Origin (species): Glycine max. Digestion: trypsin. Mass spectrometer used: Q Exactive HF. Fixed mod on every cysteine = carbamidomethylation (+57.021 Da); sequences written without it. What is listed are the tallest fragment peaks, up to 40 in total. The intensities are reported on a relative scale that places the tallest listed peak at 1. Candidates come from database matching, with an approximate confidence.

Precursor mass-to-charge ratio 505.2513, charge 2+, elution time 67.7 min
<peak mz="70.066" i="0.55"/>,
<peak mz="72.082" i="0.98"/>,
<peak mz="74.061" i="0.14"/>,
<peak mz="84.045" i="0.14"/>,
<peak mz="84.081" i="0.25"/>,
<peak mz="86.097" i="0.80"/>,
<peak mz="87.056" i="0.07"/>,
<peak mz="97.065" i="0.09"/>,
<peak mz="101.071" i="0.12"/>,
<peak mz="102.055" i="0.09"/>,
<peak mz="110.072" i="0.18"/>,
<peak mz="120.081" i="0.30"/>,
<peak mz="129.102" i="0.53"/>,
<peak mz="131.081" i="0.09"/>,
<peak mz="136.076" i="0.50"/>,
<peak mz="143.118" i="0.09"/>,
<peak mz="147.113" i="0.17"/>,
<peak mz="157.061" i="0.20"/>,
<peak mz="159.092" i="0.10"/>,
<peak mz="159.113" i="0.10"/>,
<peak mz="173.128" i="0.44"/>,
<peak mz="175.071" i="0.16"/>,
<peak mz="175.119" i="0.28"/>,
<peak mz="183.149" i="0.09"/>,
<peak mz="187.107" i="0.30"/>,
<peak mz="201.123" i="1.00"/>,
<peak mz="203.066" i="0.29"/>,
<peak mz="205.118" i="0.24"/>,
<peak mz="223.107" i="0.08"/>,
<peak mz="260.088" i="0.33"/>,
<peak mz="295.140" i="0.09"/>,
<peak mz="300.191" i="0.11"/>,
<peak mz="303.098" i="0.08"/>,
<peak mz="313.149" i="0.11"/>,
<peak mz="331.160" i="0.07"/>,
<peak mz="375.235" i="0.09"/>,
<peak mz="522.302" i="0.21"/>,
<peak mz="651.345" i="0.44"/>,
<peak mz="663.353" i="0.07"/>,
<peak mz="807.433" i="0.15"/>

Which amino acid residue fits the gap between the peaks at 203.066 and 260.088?
Spacing 57.022 -> glycine (G), residue mass 57.021.

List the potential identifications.
SDGVEFTVR
Match confidence: firm

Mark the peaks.
72.082,Imm-V
651.345,y5
260.088,b3
120.081,Imm-F
203.066,b2
175.119,y1
522.302,y4
175.071,a2
807.433,y7
74.061,Imm-T
84.045,Imm-E-H2O
102.055,Imm-E
375.235,y3

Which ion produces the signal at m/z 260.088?
The peak at m/z 260.088 comes from b3, that is, the first 3 residues (SDG), charge 1+.